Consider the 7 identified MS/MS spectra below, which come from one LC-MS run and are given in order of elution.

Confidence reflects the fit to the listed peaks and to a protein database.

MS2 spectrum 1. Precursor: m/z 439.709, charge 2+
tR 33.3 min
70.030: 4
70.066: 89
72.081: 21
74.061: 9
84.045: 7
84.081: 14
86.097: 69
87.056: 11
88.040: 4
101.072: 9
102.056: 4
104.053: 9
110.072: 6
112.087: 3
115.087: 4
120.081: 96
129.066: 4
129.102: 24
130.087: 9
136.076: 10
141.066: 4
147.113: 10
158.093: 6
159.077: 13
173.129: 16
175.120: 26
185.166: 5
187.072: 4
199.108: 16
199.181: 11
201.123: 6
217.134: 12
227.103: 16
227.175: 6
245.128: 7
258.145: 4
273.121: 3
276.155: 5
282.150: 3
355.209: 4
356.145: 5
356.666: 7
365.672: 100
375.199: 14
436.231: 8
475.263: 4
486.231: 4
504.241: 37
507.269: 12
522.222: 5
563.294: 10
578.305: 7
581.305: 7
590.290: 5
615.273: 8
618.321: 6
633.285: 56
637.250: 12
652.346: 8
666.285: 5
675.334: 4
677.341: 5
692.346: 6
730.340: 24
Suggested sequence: FPEEAER picked at isotope +1 (prob. 99%)
Matched intensity: 57%
Bond coverage: 5 of 6
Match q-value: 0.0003
Source protein: TPR domain protein (PBR_1107, D8E017)
Protein positions: 137-143
Organism: Segatella baroniae
Observed mass: 877.403 Da (M+1 peak)
Assignments: 70.066 = imm(P); 84.045 = imm(E-H2O); 102.056 = imm(E); 112.087 = imm(R-NH3); 120.081 = imm(F); 158.093 = y1-NH3; 175.120 = y1; 199.108 = int. PE-CO; 217.134 = a2; 227.103 = int. PE; 245.128 = b2; 356.145 = int. PEE; 356.666 = y6-H2O++; 365.672 = y6++; 375.199 = y3; 486.231 = y4-H2O; 504.241 = y4; 615.273 = y5-H2O; 633.285 = y5; 730.340 = y6

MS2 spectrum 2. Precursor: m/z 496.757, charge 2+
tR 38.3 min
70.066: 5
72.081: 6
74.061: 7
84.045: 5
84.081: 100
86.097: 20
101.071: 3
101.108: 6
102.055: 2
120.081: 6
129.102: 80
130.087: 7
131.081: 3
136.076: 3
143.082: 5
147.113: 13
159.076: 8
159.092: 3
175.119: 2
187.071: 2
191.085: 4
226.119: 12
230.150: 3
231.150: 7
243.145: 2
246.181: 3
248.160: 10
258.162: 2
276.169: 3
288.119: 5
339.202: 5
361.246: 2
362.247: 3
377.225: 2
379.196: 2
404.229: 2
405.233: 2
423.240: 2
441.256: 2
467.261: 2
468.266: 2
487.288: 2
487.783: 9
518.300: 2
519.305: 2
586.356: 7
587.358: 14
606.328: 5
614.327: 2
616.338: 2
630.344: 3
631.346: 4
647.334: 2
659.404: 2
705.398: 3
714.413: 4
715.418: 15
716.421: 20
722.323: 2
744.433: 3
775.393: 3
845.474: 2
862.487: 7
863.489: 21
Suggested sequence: TGEVSAAMVK (prob. 90%)
Matched intensity: 51%
Bond coverage: 6 of 9
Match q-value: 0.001
Source protein: Triosephosphate isomerase (tpiA_2, D8DVS6)
Protein positions: 76-85
Organism: Segatella baroniae
Observed mass: 991.499 Da
Cleavage: one end was not made by the enzyme
Assignments: 72.081 = imm(V); 74.061 = a1; 84.045 = imm(E-H2O); 84.081 = imm(K-NH3); 101.108 = imm(K); 102.055 = imm(E); 129.102 = y1-H2O; 130.087 = y1-NH3; 131.081 = a2; 147.113 = y1; 159.076 = b2; 246.181 = y2; 288.119 = b3; 377.225 = y3; 606.328 = y6; 705.398 = y7

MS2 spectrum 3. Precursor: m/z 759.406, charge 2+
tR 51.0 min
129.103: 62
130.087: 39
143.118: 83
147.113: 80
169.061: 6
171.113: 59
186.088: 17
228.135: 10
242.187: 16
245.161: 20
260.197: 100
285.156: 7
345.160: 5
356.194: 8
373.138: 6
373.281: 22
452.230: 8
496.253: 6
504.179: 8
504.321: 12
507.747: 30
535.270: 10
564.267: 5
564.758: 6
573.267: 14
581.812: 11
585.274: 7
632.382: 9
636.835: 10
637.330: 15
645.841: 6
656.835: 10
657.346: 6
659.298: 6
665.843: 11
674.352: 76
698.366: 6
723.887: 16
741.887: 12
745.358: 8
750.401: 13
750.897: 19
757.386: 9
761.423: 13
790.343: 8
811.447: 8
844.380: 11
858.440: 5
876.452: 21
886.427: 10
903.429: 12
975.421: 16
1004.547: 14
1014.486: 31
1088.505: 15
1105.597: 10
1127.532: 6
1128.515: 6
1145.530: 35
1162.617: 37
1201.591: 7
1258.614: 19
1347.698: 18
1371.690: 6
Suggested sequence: AVGQGTKDEQMILK (prob. 99%)
Matched intensity: 84%
Bond coverage: 13 of 13
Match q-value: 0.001
Source protein: Co-chaperonin GroES (groS, D8DZI5)
Protein positions: 41-54
Organism: Segatella baroniae
Observed mass: 1516.797 Da
Cleavage: one end was not made by the enzyme
Assignments: 129.103 = y1-H2O; 130.087 = y1-NH3; 143.118 = a2; 147.113 = y1; 171.113 = b2; 186.088 = int. GQ; 228.135 = b3; 242.187 = y2-H2O; 260.197 = y2; 285.156 = int. VGQ; 356.194 = b4; 373.138 = int. DEQ; 373.281 = y3; 496.253 = b6-H2O; 504.179 = int. DEQM; 504.321 = y4; 507.747 = b10++; 564.267 = b11-H2O++; 564.758 = b11-NH3++; 573.267 = b11++; 581.812 = y10++; 632.382 = y5; 636.835 = y11-H2O++; 637.330 = y11-NH3++; 645.841 = y11++; 665.843 = y12-NH3++; 674.352 = y12++; 723.887 = y13++; 750.401 = precursor-H2O++; 750.897 = precursor-NH3++; 757.386 = b8; 761.423 = y6; 858.440 = y7-H2O; 876.452 = y7; 886.427 = b9; 1004.547 = y8; 1014.486 = b10; 1105.597 = y9; 1145.530 = b11; 1162.617 = y10; 1258.614 = b12; 1347.698 = y12; 1371.690 = b13

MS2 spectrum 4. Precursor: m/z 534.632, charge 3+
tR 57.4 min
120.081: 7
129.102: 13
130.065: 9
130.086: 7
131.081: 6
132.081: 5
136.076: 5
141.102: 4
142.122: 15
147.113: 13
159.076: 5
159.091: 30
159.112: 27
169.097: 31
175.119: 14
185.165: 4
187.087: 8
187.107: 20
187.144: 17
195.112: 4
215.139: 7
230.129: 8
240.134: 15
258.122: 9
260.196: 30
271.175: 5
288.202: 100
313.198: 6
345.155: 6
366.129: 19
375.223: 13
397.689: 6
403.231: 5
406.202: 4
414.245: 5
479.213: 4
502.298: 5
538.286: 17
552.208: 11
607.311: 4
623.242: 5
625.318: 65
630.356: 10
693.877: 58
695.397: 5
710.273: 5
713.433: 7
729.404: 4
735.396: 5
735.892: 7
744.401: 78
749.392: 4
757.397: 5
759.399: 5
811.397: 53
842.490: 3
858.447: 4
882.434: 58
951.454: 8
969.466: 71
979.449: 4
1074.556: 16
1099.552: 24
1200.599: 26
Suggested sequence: ITGVRPAFEQVDLR picked at isotope +1 (prob. 99%)
Matched intensity: 34%
Bond coverage: 9 of 13
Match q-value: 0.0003
Source protein: UDP-glucose 4-epimerase (galE, D8DXV1)
Protein positions: 49-62
Organism: Segatella baroniae
Observed mass: 1600.874 Da (M+1 peak)
Assignments: 120.081 = imm(F); 175.119 = y1; 187.144 = a2; 215.139 = b2; 271.175 = y2-NH3; 288.202 = y2; 313.198 = int. GVR; 403.231 = y3; 414.245 = int. TGVR; 502.298 = y4; 630.356 = y5; 693.877 = y12++; 735.396 = y13-H2O++; 735.892 = y13-NH3++; 744.401 = y13++; 759.399 = y6; 842.490 = b8; 1074.556 = y9

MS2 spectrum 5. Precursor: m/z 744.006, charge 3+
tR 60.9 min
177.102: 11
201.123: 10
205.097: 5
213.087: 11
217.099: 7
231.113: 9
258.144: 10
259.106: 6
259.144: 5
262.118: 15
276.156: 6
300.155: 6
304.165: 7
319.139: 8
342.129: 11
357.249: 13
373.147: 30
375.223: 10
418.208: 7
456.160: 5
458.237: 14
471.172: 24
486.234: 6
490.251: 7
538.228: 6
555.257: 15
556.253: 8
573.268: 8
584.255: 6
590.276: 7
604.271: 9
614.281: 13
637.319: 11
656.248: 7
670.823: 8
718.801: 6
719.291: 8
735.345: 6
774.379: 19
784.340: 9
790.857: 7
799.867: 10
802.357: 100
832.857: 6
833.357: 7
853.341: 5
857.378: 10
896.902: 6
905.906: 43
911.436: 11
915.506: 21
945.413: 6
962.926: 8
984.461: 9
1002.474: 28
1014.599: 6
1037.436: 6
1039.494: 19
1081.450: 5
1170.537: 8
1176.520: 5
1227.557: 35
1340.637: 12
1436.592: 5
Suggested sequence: VGFNPDEEIGMGAHHFDVEK picked at isotope +2 (prob. 99%)
Matched intensity: 42%
Bond coverage: 15 of 19
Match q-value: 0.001
Source protein: Peptidase T (pepT, D8DUS1)
Protein positions: 166-185
Organism: Segatella baroniae
Observed mass: 2228.996 Da (M+2 peak)
Assignments: 258.144 = y2-H2O; 276.156 = y2; 300.155 = int. EIG; 304.165 = b3; 319.139 = int. GFN; 342.129 = int. PDE; 375.223 = y3; 418.208 = b4; 471.172 = int. PDEE; 490.251 = y4; 584.255 = int. PDEEI; 614.281 = y11++; 637.319 = y5; 670.823 = y12++; 735.345 = y13++; 774.379 = y6; 790.857 = y14-H2O++; 799.867 = y14++; 857.378 = y15++; 896.902 = y16-H2O++; 905.906 = y16++; 911.436 = y7; 962.926 = y17++; 1039.494 = y9; 1170.537 = y10; 1227.557 = y11; 1340.637 = y12

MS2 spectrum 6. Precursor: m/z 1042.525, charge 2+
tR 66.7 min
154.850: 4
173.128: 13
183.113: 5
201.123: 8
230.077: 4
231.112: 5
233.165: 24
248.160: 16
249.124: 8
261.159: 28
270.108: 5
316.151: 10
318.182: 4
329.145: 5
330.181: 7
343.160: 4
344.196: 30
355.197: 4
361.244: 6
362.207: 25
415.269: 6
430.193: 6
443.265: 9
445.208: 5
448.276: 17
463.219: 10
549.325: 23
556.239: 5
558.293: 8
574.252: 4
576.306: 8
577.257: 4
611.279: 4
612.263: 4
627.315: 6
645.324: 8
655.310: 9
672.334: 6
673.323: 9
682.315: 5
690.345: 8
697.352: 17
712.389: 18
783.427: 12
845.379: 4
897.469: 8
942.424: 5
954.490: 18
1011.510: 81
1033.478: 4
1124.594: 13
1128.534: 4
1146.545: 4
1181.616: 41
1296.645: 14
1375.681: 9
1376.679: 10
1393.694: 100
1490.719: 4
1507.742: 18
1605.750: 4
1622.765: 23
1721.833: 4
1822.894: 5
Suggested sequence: IFTVDNPDGLGGNAYTSITK picked at isotope +1 (prob. 99%)
Matched intensity: 88%
Bond coverage: 17 of 19
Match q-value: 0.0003
Source protein: Outer membrane protein beta-barrel domain-containing protein (PBR_0862, D8E0N5)
Protein positions: 21-40
Organism: Segatella baroniae
Observed mass: 2083.035 Da (M+1 peak)
Assignments: 173.128 = int. TV-CO; 183.113 = int. TV-H2O; 201.123 = int. TV; 230.077 = int. DN; 231.112 = int. FT-H2O; 233.165 = a2; 248.160 = y2; 249.124 = int. FT; 261.159 = b2; 270.108 = int. PDG; 316.151 = int. TVD; 329.145 = int. VDN; 343.160 = int. DGLG; 344.196 = b3-H2O; 361.244 = y3; 362.207 = b3; 430.193 = int. TVDN; 443.265 = b4-H2O; 448.276 = y4; 463.219 = int. FTVD; 549.325 = y5; 558.293 = b5-H2O; 576.306 = b5; 672.334 = b6-H2O; 673.323 = b6-NH3; 690.345 = b6; 697.352 = y14++; 712.389 = y6; 783.427 = y7; 897.469 = y8; 942.424 = b9-NH3; 954.490 = y9; 1011.510 = y10; 1124.594 = y11; 1181.616 = y12; 1296.645 = y13; 1375.681 = y14-H2O; 1376.679 = y14-NH3; 1393.694 = y14; 1490.719 = y15-NH3; 1507.742 = y15; 1605.750 = y16-NH3; 1622.765 = y16; 1721.833 = y17; 1822.894 = y18

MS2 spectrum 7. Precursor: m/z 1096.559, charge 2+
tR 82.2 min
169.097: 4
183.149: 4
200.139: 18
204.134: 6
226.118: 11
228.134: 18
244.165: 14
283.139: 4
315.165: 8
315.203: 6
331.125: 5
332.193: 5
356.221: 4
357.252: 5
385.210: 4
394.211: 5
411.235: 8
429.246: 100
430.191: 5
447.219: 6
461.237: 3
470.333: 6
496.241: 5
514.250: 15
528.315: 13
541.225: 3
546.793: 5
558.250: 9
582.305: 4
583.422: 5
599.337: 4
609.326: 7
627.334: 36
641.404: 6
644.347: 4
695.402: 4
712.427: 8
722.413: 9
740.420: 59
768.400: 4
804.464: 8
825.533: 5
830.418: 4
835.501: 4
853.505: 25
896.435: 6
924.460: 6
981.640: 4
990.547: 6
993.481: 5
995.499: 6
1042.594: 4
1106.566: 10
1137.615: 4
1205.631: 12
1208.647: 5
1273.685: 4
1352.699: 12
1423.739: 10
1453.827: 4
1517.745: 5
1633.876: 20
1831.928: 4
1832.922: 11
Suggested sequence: NLSDQPIAGSAFWYLVPQGK picked at isotope +1 (prob. 99%)
Matched intensity: 46%
Bond coverage: 16 of 19
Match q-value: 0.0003
Source protein: Alpha-2-macroglobulin family N-region (PBR_0909, D8DVA9)
Protein positions: 718-737
Organism: Segatella baroniae
Observed mass: 2191.103 Da (M+1 peak)
Assignments: 200.139 = a2; 204.134 = y2; 226.118 = int. QP; 228.134 = b2; 283.139 = int. PQG; 315.165 = b3; 331.125 = int. SDQ; 332.193 = y3; 411.235 = y4-H2O; 429.246 = y4; 430.191 = b4; 528.315 = y5; 541.225 = b5-NH3; 558.250 = b5; 641.404 = y6; 768.400 = b7; 804.464 = y7; 896.435 = b9; 990.547 = y8; 1137.615 = y9; 1208.647 = y10; 1352.699 = y12; 1423.739 = y13; 1633.876 = y15

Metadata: Derived from Segatella baroniae B14. The sample: strain: B14; material: cells; medium: M2-B. Protease: trypsin. MS/MS on Q Exactive HF, fragmentation by HCD.